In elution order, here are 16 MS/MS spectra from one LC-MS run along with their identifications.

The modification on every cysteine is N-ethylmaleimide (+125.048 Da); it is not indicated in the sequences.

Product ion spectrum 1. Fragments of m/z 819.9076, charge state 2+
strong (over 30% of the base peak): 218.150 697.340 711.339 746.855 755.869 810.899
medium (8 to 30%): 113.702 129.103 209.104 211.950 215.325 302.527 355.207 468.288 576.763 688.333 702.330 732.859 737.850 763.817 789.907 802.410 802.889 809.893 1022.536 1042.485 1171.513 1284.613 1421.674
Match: EETKEGRPDEIHAK
Confidence: 90%
Mods: none
Theoretical neutral mass: 1637.8009 Da
Explained intensity: 65%
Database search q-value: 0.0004
Source protein: MICOS complex subunit (Apool, A6IV95)
Position in protein: 197-210
Species: Rattus norvegicus
Peaks accounted for: 218.150 is y2, 355.207 is y3, 468.288 is y4, 1022.536 is y9, 1042.485 is b9, 1171.513 is b10, 1284.613 is b11, 1421.674 is b12, 711.339 is b12^2, 746.855 is b13^2, 129.103 is y1-H2O, 702.330 is b12-H2O^2, 737.850 is b13-H2O^2, 810.899 is prec-H2O^2, 209.104 is internal HA

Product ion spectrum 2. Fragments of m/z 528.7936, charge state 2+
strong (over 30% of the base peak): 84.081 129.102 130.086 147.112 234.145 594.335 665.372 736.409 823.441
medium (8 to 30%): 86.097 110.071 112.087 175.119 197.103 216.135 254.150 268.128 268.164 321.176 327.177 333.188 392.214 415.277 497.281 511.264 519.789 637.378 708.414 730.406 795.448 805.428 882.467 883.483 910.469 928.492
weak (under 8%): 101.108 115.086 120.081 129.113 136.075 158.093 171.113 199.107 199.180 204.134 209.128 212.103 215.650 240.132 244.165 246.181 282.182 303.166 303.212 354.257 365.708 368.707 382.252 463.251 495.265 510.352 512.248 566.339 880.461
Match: [Acetyl]-AGRPAVAASSK
Confidence: 99%
Mods: acetylation on the N-terminus
Theoretical neutral mass: 1055.5724 Da
Explained intensity: 74%
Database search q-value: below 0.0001
Source protein: Cytochrome b-c1 complex subunit 7 (Uqcrb, K3W4V0)
Position in protein: 2-12
Species: Rattus norvegicus
Peaks accounted for: 147.112 is y1, 234.145 is y2, 321.176 is y3, 392.214 is y4, 463.251 is y5, 730.406 is y8, 365.708 is y8^2, 327.177 is b3, 495.265 is b5, 594.335 is b6, 665.372 is b7, 333.188 is b7^2, 736.409 is b8, 368.707 is b8^2, 823.441 is b9, 910.469 is b10, 129.102 is y1-H2O, 130.086 is y1-NH3, 216.135 is y2-H2O, 303.166 is y3-H2O, 805.428 is b9-H2O, 566.339 is a6, 637.378 is a7, 708.414 is a8, 795.448 is a9, 519.789 is prec-H2O^2, 171.113 is internal AV, 268.164 is internal PAV, 84.081 is imm K-NH3, 101.108 is imm K, 112.087 is imm R-NH3, 129.113 is imm R

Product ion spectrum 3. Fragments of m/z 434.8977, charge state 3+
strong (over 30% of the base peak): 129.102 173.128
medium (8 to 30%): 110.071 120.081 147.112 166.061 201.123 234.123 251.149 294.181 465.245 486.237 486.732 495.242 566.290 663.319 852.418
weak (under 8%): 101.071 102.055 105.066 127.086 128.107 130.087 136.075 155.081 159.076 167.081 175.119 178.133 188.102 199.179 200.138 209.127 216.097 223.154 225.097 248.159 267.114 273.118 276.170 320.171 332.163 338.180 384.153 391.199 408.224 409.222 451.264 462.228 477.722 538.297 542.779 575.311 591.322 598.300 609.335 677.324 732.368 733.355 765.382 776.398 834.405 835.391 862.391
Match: SIIHSAQTGNFK
Confidence: 99%
Mods: none
Theoretical neutral mass: 1301.6728 Da
Explained intensity: 76%
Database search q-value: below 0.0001
Source protein: ATP synthase F(0) complex subunit g, mitochondrial (Atp5mg, Q6PDU7)
Position in protein: 55-66
Species: Rattus norvegicus
Peaks accounted for: 147.112 is y1, 294.181 is y2, 408.224 is y3, 465.245 is y4, 566.290 is y5, 765.382 is y7, 852.418 is y8, 495.242 is y9^2, 201.123 is b2, 451.264 is b4, 538.297 is b5, 609.335 is b6, 129.102 is y1-H2O, 130.087 is y1-NH3, 276.170 is y2-H2O, 391.199 is y3-NH3, 677.324 is y6-NH3, 834.405 is y8-H2O, 835.391 is y8-NH3, 486.237 is y9-H2O^2, 486.732 is y9-NH3^2, 542.779 is y10-H2O^2, 591.322 is b6-H2O, 173.128 is a2, 159.076 is internal SA, 223.154 is internal IH-CO, 225.097 is internal HS, 251.149 is internal IH, 273.118 is internal TGN, 320.171 is internal IHS-H2O, 338.180 is internal IHS, 101.071 is imm Q, 110.071 is imm H, 120.081 is imm F

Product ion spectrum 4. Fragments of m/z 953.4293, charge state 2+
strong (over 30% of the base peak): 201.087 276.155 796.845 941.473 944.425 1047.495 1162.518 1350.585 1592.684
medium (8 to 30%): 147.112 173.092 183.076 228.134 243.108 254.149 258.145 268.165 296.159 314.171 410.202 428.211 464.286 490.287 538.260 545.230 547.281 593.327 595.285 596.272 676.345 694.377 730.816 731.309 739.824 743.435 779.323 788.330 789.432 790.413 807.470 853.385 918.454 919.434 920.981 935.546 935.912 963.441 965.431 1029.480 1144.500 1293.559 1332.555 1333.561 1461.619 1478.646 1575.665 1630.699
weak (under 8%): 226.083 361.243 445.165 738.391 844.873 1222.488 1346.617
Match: EAINQGMDEELERDEK
Confidence: 99%
Mods: none
Theoretical neutral mass: 1904.8422 Da
Explained intensity: 69%
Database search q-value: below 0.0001
Source protein: Pyruvate dehydrogenase E1 component subunit beta, mitochondrial (Pdhb, P49432)
Position in protein: 37-52
Species: Rattus norvegicus
Peaks accounted for: 147.112 is y1, 276.155 is y2, 547.281 is y4, 918.454 is y7, 1047.495 is y8, 1162.518 is y9, 1293.559 is y10, 1350.585 is y11, 1478.646 is y12, 739.824 is y12^2, 1592.684 is y13, 796.845 is y13^2, 853.385 is y14^2, 201.087 is b2, 314.171 is b3, 428.211 is b4, 1630.699 is b14, 258.145 is y2-H2O, 1029.480 is y8-H2O, 1144.500 is y9-H2O, 1333.561 is y11-NH3, 1461.619 is y12-NH3, 730.816 is y12-H2O^2, 731.309 is y12-NH3^2, 1575.665 is y13-NH3, 788.330 is y13-NH3^2, 844.873 is y14-NH3^2, 183.076 is b2-H2O, 296.159 is b3-H2O, 410.202 is b4-H2O, 538.260 is b5-H2O, 595.285 is b6-H2O, 596.272 is b6-NH3, 173.092 is a2, 944.425 is prec-H2O^2, 228.134 is internal IN, 243.108 is internal NQ

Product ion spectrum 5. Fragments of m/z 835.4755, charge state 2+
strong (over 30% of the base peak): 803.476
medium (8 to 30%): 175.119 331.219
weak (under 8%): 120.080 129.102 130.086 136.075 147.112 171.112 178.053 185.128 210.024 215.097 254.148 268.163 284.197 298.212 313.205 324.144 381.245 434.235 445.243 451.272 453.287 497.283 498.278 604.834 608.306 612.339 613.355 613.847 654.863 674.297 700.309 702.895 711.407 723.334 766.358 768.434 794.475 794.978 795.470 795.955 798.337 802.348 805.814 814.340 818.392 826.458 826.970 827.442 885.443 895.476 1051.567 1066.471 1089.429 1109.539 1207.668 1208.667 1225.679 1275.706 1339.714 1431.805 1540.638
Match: IALM[Oxidation]PLLQAEKDRR
Confidence: 90%
Mods: oxidation on M4
Theoretical neutral mass: 1668.9345 Da
Explained intensity: 60%
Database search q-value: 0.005
Peaks accounted for: 175.119 is y1, 331.219 is y2, 1225.679 is y10, 613.355 is y10^2, 185.128 is b2, 298.212 is b3, 445.243 is b4, 1339.714 is b12, 885.443 is y7-NH3, 1208.667 is y10-NH3, 604.834 is y10-NH3^2, 1207.668 is b11-NH3, 803.476 is prec-CH4SO^2, 826.458 is prec-H2O^2, 826.970 is prec-NH3^2

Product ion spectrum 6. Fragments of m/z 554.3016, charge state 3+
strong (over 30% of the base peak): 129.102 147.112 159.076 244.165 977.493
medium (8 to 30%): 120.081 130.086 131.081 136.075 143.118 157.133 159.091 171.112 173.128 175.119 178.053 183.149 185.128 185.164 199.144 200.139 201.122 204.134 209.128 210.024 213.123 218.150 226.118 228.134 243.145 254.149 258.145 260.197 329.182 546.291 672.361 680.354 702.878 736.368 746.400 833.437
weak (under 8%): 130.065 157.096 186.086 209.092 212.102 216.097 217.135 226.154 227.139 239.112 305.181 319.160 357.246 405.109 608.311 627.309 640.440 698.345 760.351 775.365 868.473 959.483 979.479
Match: TGVAINKPAEFTVDAK
Confidence: 90%
Mods: none
Theoretical neutral mass: 1659.8832 Da
Explained intensity: 40%
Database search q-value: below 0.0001
Source protein: Filamin A (Flna, A0A8I5ZV49)
Position in protein: 685-700
Species: Rattus norvegicus
Peaks accounted for: 147.112 is y1, 218.150 is y2, 680.354 is y6, 977.493 is y9, 159.076 is b2, 258.145 is b3, 329.182 is b4, 129.102 is y1-H2O, 130.086 is y1-NH3, 200.139 is y2-H2O, 201.122 is y2-NH3, 959.483 is y9-H2O, 131.081 is a2, 228.134 is internal GVA, 120.081 is imm F

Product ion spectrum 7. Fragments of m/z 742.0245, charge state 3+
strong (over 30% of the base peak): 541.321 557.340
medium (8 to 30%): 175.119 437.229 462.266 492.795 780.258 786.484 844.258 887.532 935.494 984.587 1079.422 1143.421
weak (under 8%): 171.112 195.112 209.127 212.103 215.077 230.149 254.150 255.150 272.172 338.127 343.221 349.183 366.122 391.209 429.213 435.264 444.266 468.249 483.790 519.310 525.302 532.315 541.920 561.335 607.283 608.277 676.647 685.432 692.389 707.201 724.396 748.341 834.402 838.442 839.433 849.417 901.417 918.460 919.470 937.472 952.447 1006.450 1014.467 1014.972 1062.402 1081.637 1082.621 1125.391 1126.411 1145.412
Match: WLHCM[Oxidation]TDDPPTTKPLTAR
Confidence: 90%
Mods: oxidation on M5
Theoretical neutral mass: 2223.0453 Da
Explained intensity: 63%
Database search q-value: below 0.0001
Peaks accounted for: 175.119 is y1, 557.340 is y5, 685.432 is y6, 343.221 is y6^2, 786.484 is y7, 887.532 is y8, 444.266 is y8^2, 984.587 is y9, 492.795 is y9^2, 1081.637 is y10, 541.321 is y10^2, 437.229 is b3, 1143.421 is b8, 435.264 is y8-H2O^2, 483.790 is y9-H2O^2, 532.315 is y10-H2O^2, 1079.422 is b8-CH4SO, 272.172 is a2, 195.112 is internal PP, 230.149 is internal TK, 338.127 is internal HC-CO, 366.122 is internal HC, 525.302 is internal PPTTK

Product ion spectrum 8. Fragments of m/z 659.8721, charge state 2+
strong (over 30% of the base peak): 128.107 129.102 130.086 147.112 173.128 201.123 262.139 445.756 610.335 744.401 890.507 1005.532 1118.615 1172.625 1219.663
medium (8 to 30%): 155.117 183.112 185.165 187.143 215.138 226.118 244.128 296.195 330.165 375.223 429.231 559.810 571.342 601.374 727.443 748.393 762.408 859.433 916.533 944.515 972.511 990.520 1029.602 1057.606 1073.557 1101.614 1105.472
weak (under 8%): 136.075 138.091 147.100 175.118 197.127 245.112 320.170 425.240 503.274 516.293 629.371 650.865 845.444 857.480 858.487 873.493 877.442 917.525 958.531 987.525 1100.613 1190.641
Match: VTLDYRPVIDK
Confidence: 99%
Mods: none
Theoretical neutral mass: 1317.7293 Da
Explained intensity: 80%
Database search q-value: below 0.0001
Source protein: Succinate dehydrogenase [ubiquinone] flavoprotein subunit, mitochondrial (Sdha, Q920L2)
Position in protein: 629-639
Species: Rattus norvegicus
Peaks accounted for: 147.112 is y1, 262.139 is y2, 375.223 is y3, 571.342 is y5, 727.443 is y6, 890.507 is y7, 445.756 is y7^2, 1005.532 is y8, 503.274 is y8^2, 1118.615 is y9, 559.810 is y9^2, 1219.663 is y10, 610.335 is y10^2, 201.123 is b2, 429.231 is b4, 748.393 is b6, 845.444 is b7, 944.515 is b8, 1057.606 is b9, 1172.625 is b10, 129.102 is y1-H2O, 130.086 is y1-NH3, 244.128 is y2-H2O, 245.112 is y2-NH3, 987.525 is y8-H2O, 1100.613 is y9-H2O, 183.112 is b2-H2O, 296.195 is b3-H2O, 173.128 is a2, 1029.602 is a9, 650.865 is prec-H2O^2, 187.143 is internal TL-CO, 197.127 is internal PV, 215.138 is internal TL, 320.170 is internal YR, 330.165 is internal TLD, 425.240 is internal PVID, 516.293 is internal YRPV, 136.075 is imm Y

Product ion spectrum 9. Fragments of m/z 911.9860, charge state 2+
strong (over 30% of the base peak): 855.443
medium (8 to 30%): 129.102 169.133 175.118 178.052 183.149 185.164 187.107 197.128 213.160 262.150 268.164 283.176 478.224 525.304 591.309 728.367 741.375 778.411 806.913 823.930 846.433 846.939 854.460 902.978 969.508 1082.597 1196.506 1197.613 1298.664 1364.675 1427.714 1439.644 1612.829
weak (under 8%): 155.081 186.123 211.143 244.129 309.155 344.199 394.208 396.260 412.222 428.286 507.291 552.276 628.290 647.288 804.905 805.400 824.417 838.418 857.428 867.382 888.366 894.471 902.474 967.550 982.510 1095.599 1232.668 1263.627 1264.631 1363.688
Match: IPGKETDLLQHLSESR
Confidence: 99%
Mods: none
Theoretical neutral mass: 1821.9585 Da
Explained intensity: 68%
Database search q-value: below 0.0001
Source protein: Carnitine O-palmitoyltransferase 1, muscle isoform (Cpt1b, Q63704)
Position in protein: 318-333
Species: Rattus norvegicus
Peaks accounted for: 175.118 is y1, 262.150 is y2, 478.224 is y4, 591.309 is y5, 728.367 is y6, 969.508 is y8, 1082.597 is y9, 1197.613 is y10, 1298.664 is y11, 1427.714 is y12, 778.411 is y13^2, 1612.829 is y14, 806.913 is y14^2, 855.443 is y15^2, 211.143 is b2, 268.164 is b3, 396.260 is b4, 525.304 is b5, 741.375 is b7, 854.460 is b8, 967.550 is b9, 1095.599 is b10, 1232.668 is b11, 838.418 is y7-H2O, 846.433 is y15-H2O^2, 846.939 is y15-NH3^2, 507.291 is b5-H2O, 183.149 is a2, 902.978 is prec-H2O^2, 155.081 is internal PG, 186.123 is internal GK, 283.176 is internal PGK, 628.290 is internal PGKETD

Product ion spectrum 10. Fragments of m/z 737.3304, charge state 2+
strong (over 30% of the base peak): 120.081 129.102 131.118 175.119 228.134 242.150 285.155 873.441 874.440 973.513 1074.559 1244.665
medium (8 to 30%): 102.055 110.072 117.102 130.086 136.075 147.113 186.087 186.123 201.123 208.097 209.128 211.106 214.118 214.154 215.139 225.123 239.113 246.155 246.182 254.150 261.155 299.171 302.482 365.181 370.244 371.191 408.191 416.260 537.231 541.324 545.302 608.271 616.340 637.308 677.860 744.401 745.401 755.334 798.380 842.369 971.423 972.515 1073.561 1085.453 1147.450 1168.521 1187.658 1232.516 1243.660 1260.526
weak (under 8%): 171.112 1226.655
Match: NVLCSACSGQGGK
Confidence: 90%
Mods: only the fixed ones
Theoretical neutral mass: 1472.6388 Da
Explained intensity: 12%
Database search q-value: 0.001
Source protein: DnaJ homolog subfamily A member 2 (Dnaja2, O35824)
Position in protein: 140-152
Species: Rattus norvegicus
Peaks accounted for: 147.113 is y1, 261.155 is y3, 1147.450 is y10, 1260.526 is y11, 214.118 is b2, 129.102 is y1-H2O, 130.086 is y1-NH3, 186.123 is a2
Probable co-eluting peptide: VQGLTVEQAEAVAR/2 at m/z 735.90, with 175.119 is y1, 228.134 is b2, 246.155 is y2, 285.155 is b3, 416.260 is y4, 545.302 is y5, 616.340 is y6, 744.401 is y7, 873.441 is y8, 972.515 is y9, 1073.561 is y10, 1243.660 is y12

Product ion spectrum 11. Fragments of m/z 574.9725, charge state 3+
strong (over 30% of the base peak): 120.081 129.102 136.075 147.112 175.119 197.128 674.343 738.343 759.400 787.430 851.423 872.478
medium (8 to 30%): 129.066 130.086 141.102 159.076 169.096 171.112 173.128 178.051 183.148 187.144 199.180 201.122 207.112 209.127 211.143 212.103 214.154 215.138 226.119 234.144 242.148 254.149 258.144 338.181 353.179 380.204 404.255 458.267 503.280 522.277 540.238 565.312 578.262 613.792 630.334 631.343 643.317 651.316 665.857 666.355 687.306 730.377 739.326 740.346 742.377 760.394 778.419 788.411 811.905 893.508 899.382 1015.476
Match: KSSSLQQLISETM[Oxidation]VR
Confidence: 99%
Mods: oxidation on M13
Theoretical neutral mass: 1721.8982 Da
Explained intensity: 28%
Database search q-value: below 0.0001
Source protein: Ryanodine receptor 2 (Ryr2, B0LPN4)
Position in protein: 2046-2060
Species: Rattus norvegicus
Peaks accounted for: 175.119 is y1, 522.277 is y4, 651.316 is y5, 738.343 is y6, 851.423 is y7, 503.280 is b5, 631.343 is b6, 759.400 is b7, 380.204 is b7^2, 872.478 is b8, 674.343 is y6-CH4SO, 787.430 is y7-CH4SO, 742.377 is b7-NH3

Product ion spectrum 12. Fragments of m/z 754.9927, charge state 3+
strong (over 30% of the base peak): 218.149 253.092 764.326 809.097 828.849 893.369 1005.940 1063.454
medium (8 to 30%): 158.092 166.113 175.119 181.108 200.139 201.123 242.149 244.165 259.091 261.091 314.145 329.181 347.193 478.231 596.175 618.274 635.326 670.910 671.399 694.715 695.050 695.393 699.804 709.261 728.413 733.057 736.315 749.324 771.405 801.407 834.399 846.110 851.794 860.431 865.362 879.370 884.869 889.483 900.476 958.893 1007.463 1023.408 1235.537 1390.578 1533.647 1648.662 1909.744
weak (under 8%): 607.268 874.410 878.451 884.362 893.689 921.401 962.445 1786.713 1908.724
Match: HDCDLLREQYEEEMEAK
Confidence: 99%
Mods: only the fixed ones
Theoretical neutral mass: 2261.9569 Da
Explained intensity: 60%
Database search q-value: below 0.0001
Peaks accounted for: 218.149 is y2, 347.193 is y3, 478.231 is y4, 607.268 is y5, 736.315 is y6, 865.362 is y7, 834.399 is y13^2, 1005.940 is y15^2, 1063.454 is y16^2, 253.092 is b2, 596.175 is b4, 709.261 is b5, 1235.537 is b9, 618.274 is b9^2, 699.804 is b10^2, 764.326 is b11^2, 828.849 is b12^2, 893.369 is b13^2, 958.893 is b14^2, 1023.408 is b15^2, 200.139 is y2-H2O, 201.123 is y2-NH3, 329.181 is y3-H2O, 884.362 is b13-H2O^2, 884.869 is b13-NH3^2, 749.324 is prec-NH3^3, 259.091 is internal EE, 261.091 is internal EM

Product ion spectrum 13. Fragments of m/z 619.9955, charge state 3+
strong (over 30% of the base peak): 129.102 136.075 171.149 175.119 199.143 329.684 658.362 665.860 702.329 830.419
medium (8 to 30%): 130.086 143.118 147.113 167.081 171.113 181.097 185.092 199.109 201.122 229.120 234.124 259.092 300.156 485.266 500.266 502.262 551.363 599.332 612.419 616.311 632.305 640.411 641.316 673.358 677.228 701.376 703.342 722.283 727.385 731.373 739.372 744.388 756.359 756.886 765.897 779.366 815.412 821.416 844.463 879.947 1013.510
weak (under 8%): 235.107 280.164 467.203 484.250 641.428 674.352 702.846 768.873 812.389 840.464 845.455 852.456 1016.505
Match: VVEEAPSIFLDPETRR
Confidence: 90%
Mods: none
Theoretical neutral mass: 1856.9632 Da
Explained intensity: 50%
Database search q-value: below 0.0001
Source protein: Propionyl-CoA carboxylase alpha chain, mitochondrial (Pcca, P14882)
Position in protein: 308-323
Species: Rattus norvegicus
Peaks accounted for: 175.119 is y1, 658.362 is y5, 329.684 is y5^2, 665.860 is y11^2, 701.376 is y12^2, 765.897 is y13^2, 830.419 is y14^2, 879.947 is y15^2, 199.143 is b2, 756.359 is y6-NH3, 1016.505 is y8-NH3, 756.886 is y13-H2O^2, 821.416 is y14-H2O^2, 171.149 is a2, 167.081 is internal PS-H2O, 185.092 is internal PS, 201.122 is internal SI, 229.120 is internal VE, 259.092 is internal EE, 484.250 is internal PETR, 673.358 is internal PSIFLD

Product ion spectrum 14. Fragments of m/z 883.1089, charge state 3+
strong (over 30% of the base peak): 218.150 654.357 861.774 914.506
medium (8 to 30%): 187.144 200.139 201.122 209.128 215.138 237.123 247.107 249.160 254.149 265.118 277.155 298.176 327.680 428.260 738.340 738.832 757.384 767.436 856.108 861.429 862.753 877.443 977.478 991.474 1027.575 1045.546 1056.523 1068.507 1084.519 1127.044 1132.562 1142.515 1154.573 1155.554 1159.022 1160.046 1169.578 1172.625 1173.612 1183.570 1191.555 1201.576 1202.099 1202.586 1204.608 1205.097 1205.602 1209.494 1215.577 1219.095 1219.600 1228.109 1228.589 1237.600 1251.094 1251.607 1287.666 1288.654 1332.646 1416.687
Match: YLDSVRPLLDDEAYFRM[Oxidation]ESLAK
Confidence: 90%
Mods: oxidation on M17
Theoretical neutral mass: 2646.3000 Da
Explained intensity: 24%
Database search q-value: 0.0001
Peaks accounted for: 218.150 is y2, 738.340 is y12^2, 277.155 is b2, 1172.625 is b10, 1287.666 is b11, 1416.687 is b12, 977.478 is b16^2, 1159.022 is b19^2, 1215.577 is b20^2, 1251.094 is b21^2, 200.139 is y2-H2O, 201.122 is y2-NH3, 249.160 is a2, 861.774 is prec-CH4SO^3

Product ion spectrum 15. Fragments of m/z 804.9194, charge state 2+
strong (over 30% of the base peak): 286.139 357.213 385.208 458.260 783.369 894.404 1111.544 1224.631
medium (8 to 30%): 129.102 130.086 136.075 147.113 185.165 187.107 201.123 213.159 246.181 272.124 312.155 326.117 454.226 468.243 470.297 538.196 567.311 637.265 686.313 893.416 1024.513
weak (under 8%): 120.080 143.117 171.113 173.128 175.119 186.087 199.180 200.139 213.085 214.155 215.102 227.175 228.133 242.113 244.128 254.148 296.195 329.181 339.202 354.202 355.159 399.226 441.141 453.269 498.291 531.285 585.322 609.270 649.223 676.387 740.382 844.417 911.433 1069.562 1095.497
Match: LGDVISIQPCPDVK
Confidence: 99%
Mods: only the fixed ones
Theoretical neutral mass: 1607.8229 Da
Explained intensity: 84%
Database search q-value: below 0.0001
Source protein: Transitional endoplasmic reticulum ATPase (Vcp, P46462)
Position in protein: 96-109
Species: Rattus norvegicus
Peaks accounted for: 147.113 is y1, 246.181 is y2, 458.260 is y4, 686.313 is y5, 783.369 is y6, 911.433 is y7, 1024.513 is y8, 1111.544 is y9, 1224.631 is y10, 171.113 is b2, 286.139 is b3, 385.208 is b4, 498.291 is b5, 585.322 is b6, 129.102 is y1-H2O, 130.086 is y1-NH3, 893.416 is y7-H2O, 894.404 is y7-NH3, 567.311 is b6-H2O, 143.117 is a2, 357.213 is a4, 470.297 is a5, 173.128 is internal IS-CO, 185.165 is internal VI-CO, 187.107 is internal DV-CO, 201.123 is internal IS, 213.085 is internal PD, 213.159 is internal VI, 215.102 is internal DV, 272.124 is internal GDV, 312.155 is internal PDV, 326.117 is internal PC, 329.181 is internal SIQ, 339.202 is internal IQP, 441.141 is internal CPD, 538.196 is internal PCPD, 637.265 is internal PCPDV

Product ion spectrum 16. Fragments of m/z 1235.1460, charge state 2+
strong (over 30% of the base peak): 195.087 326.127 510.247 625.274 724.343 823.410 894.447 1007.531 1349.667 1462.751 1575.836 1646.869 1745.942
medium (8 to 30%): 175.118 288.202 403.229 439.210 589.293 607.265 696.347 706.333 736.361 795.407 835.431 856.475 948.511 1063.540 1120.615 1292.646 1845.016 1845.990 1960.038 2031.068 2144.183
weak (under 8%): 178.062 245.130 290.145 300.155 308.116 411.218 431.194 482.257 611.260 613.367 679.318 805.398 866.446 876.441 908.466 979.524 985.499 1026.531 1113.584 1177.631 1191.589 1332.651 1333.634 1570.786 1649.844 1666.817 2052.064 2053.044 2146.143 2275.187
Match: GHMLADVVAIIGTQDIVFGEIDR
Confidence: 99%
Mods: none
Theoretical neutral mass: 2468.2733 Da
Explained intensity: 88%
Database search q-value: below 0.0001
Source protein: NADH dehydrogenase [ubiquinone] iron-sulfur protein 2, mitochondrial (Ndufs2, Q641Y2)
Position in protein: 441-463
Species: Rattus norvegicus
Peaks accounted for: 175.118 is y1, 290.145 is y2, 403.229 is y3, 589.293 is y5, 736.361 is y6, 835.431 is y7, 948.511 is y8, 1063.540 is y9, 1191.589 is y10, 1292.646 is y11, 1349.667 is y12, 1462.751 is y13, 1575.836 is y14, 1646.869 is y15, 1745.942 is y16, 1845.016 is y17, 1960.038 is y18, 2031.068 is y19, 2275.187 is y21, 195.087 is b2, 326.127 is b3, 439.210 is b4, 510.247 is b5, 625.274 is b6, 724.343 is b7, 823.410 is b8, 894.447 is b9, 1007.531 is b10, 1120.615 is b11, 1177.631 is b12, 1332.651 is y12-NH3, 308.116 is b3-H2O, 607.265 is b6-H2O, 706.333 is b7-H2O, 805.398 is b8-H2O, 876.441 is b9-H2O, 411.218 is a4, 482.257 is a5, 696.347 is a7, 245.130 is internal ML, 300.155 is internal LAD, 431.194 is internal MLAD

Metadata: The sample under study is from Rattus norvegicus. Sample details: material: cardiac mitochondria; treatment: ex vivo ischemia-reperfusion; medium: hyperglycemic Krebs-Henseleit buffer. The protease used was trypsin. Mass spectrometer: Q Exactive HF.